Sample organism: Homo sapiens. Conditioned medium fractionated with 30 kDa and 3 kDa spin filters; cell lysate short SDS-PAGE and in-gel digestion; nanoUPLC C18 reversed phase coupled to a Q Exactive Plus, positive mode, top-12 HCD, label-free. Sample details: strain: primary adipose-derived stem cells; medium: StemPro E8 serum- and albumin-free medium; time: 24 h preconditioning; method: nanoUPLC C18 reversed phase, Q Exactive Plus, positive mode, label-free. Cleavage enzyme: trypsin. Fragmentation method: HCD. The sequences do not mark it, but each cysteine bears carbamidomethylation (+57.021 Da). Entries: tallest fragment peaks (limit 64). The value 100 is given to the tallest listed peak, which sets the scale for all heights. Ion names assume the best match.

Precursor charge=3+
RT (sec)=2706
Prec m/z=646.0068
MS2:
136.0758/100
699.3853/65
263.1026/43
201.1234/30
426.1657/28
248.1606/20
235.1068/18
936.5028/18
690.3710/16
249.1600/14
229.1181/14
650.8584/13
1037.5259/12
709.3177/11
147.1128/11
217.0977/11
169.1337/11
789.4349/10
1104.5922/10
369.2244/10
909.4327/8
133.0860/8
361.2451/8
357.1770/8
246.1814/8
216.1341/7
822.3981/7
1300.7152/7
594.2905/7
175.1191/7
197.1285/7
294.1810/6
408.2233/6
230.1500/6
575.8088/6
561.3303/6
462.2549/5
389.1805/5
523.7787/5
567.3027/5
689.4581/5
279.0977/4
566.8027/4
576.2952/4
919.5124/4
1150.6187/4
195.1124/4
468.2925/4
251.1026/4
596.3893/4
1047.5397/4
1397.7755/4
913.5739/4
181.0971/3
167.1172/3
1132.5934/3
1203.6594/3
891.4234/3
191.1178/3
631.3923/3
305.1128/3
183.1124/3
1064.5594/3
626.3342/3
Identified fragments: 147.1128 [y1] | 248.1606 [y2] | 361.2451 [y3] | 689.4581 [y6] | 919.5124 [y8] | 1104.5922 [y10] | 1203.6594 [y11] | 1300.7152 [y12] | 650.8584 [y12^2] | 1397.7755 [y13] | 699.3853 [y13^2] | 263.1026 [b2] | 426.1657 [b3] | 230.1500 [y2-H2O] | 235.1068 [a2] | 167.1172 [internal PP-CO] | 169.1337 [internal PV-CO] | 183.1124 [internal LS-H2O] | 195.1124 [internal PP] | 197.1285 [internal PV] | 201.1234 [internal LS] | 216.1341 [internal SK] | 229.1181 [internal DL] | 251.1026 [internal DY-CO] | 279.0977 [internal DY] | 294.1810 [internal PPV] | 408.2233 [internal PPVN] | 594.2905 [internal PPVNAD] | 136.0758 [Y immonium]
Best hit: FDYIPPVNADDLSKITK
Estimated confidence: confident, 99%
Modifications: none
Calculated mass: 1934.9989 Da
Mass error: -0.2 ppm
Taxon: Homo sapiens
Observed mass: 1934.999 Da